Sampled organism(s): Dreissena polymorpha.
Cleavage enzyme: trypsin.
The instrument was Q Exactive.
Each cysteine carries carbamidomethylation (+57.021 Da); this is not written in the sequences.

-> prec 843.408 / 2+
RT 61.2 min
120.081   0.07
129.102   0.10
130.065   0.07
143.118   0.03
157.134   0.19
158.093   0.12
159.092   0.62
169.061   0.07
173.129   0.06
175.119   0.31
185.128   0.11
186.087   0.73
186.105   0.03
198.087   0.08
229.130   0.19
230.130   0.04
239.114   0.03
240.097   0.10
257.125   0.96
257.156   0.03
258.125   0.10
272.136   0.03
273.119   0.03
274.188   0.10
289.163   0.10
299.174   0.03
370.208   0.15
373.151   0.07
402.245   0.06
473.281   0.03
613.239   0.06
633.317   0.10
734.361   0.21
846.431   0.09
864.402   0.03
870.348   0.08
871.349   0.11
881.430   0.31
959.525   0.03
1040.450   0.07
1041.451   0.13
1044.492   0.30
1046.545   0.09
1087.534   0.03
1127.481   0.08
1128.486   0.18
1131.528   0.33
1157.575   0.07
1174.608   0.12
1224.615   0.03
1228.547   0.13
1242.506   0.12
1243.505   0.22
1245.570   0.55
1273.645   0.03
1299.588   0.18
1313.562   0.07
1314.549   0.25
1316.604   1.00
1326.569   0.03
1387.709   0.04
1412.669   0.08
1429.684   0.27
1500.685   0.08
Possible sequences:
1. NAAIANSYFTCAINR	99%
Mods: only the fixed ones; Matched intensity: 67%; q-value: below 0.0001; From protein: Beta-ureidopropionase (DPMN_001585, A0A9D4RQZ1); Species: Dreissena polymorpha; Order taken from the database: N1-A2
Ions assigned:
120.081   0.07 = imm(F)
129.102   0.10 = ?
130.065   0.07 = ?
143.118   0.03 = ?
157.134   0.19 = int. AI-CO
158.093   0.12 = a2+
159.092   0.62 = ?
169.061   0.07 = b2-NH3+
173.129   0.06 = ?
175.119   0.31 = y1+
185.128   0.11 = int. AI
186.087   0.73 = b2+
186.105   0.03 = ?
198.087   0.08 = ?
229.130   0.19 = a3+
230.130   0.04 = ?
239.114   0.03 = b3-H2O+
240.097   0.10 = b3-NH3+
257.125   0.96 = b3+
257.156   0.03 = ?
258.125   0.10 = ?
272.136   0.03 = y2-NH3+
273.119   0.03 = int. ANS
274.188   0.10 = ?
289.163   0.10 = y2+
299.174   0.03 = ?
370.208   0.15 = b4+
373.151   0.07 = ?
402.245   0.06 = y3+
473.281   0.03 = y4+
613.239   0.06 = ?
633.317   0.10 = y5+
734.361   0.21 = y6+
846.431   0.09 = ?
864.402   0.03 = y7-NH3+
870.348   0.08 = ?
871.349   0.11 = ?
881.430   0.31 = y7+
959.525   0.03 = ?
1040.450   0.07 = ?
1041.451   0.13 = ?
1044.492   0.30 = y8+
1046.545   0.09 = ?
1087.534   0.03 = ?
1127.481   0.08 = ?
1128.486   0.18 = ?
1131.528   0.33 = y9+
1157.575   0.07 = ?
1174.608   0.12 = ?
1224.615   0.03 = ?
1228.547   0.13 = y10-NH3+
1242.506   0.12 = ?
1243.505   0.22 = ?
1245.570   0.55 = y10+
1273.645   0.03 = ?
1299.588   0.18 = y11-NH3+
1313.562   0.07 = ?
1314.549   0.25 = ?
1316.604   1.00 = y11+
1326.569   0.03 = ?
1387.709   0.04 = ?
1412.669   0.08 = y12-NH3+
1429.684   0.27 = y12+
1500.685   0.08 = ?
Probable second peptide in the scan: GLQNVQSIESLQDVR/2 at m/z 843.45, with 274.188 y2+; 299.174 b3+; 846.431 y7+; 1046.545 y9+; 1174.608 y10+; 1387.709 y12+